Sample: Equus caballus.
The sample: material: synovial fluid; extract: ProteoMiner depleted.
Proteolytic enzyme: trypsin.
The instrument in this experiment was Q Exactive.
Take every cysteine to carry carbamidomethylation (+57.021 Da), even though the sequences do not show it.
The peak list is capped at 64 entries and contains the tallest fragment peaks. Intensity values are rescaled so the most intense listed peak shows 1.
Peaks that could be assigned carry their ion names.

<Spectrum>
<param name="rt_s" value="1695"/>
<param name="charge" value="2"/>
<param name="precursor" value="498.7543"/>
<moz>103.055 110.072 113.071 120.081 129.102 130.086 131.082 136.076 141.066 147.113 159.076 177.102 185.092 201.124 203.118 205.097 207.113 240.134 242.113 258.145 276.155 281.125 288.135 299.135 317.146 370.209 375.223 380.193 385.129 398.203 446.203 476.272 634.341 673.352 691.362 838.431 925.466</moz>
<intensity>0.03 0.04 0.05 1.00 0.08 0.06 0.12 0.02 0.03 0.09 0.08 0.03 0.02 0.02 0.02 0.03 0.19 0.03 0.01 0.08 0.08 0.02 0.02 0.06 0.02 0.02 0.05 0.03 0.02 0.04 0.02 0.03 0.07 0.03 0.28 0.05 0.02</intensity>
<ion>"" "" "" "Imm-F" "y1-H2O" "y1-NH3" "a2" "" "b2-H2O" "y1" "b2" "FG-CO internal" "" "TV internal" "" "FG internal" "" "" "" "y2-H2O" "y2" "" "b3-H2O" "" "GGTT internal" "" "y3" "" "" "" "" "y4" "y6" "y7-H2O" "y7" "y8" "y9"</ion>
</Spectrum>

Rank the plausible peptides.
{"ASFGGTTVEK": "very strong"}